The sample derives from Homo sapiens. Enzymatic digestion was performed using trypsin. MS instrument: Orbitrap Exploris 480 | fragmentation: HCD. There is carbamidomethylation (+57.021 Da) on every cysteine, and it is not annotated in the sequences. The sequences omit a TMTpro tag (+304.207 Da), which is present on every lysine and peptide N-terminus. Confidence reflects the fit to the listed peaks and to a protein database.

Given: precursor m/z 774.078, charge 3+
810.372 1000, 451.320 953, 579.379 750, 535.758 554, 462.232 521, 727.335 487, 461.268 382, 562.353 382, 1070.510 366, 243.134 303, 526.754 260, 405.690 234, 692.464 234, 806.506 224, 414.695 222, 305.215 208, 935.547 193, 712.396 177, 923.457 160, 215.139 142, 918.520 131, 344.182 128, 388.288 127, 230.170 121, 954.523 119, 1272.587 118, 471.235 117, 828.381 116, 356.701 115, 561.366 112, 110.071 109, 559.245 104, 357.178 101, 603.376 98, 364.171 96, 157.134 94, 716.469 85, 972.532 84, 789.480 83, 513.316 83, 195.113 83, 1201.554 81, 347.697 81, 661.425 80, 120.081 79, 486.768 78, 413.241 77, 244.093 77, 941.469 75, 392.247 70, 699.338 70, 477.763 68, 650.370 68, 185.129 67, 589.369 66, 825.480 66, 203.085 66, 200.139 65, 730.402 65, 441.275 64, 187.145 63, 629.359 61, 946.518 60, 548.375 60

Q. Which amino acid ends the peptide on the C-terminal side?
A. That is lysine (K).

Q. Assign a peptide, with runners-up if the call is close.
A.
1. SS(+79.97)PATLEMAIENLQK 0.98

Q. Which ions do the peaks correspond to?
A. 810.372 -> b5-H2O | 451.320 -> y1 | 579.379 -> y2 | 727.335 -> b4 | 461.268 -> b2-H3PO4 | 562.353 -> y2-NH3 | 1070.510 -> b7 | 243.134 -> internal-LE | 692.464 -> y3 | 806.506 -> y4 | 305.215 -> tag ion | 935.547 -> y5 | 923.457 -> b6-H2O | 215.139 -> internal-TL | 918.520 -> y5-NH3 | 344.182 -> internal-TLE | 1272.587 -> b9 | 828.381 -> b5 | 561.366 -> y2-H2O | 559.245 -> b2 | 357.178 -> internal-IEN | 157.134 -> internal-AI-CO | 972.532 -> b7-H3PO4 | 789.480 -> y4-NH3 | 1201.554 -> b8 | 244.093 -> internal-EN | 941.469 -> b6 | 392.247 -> b1 | 699.338 -> a4 | 185.129 -> internal-AI | 203.085 -> internal-MA | 730.402 -> b5-H3PO4 | 187.145 -> internal-TL-CO | 629.359 -> b4-H3PO4

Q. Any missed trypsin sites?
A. No site was missed.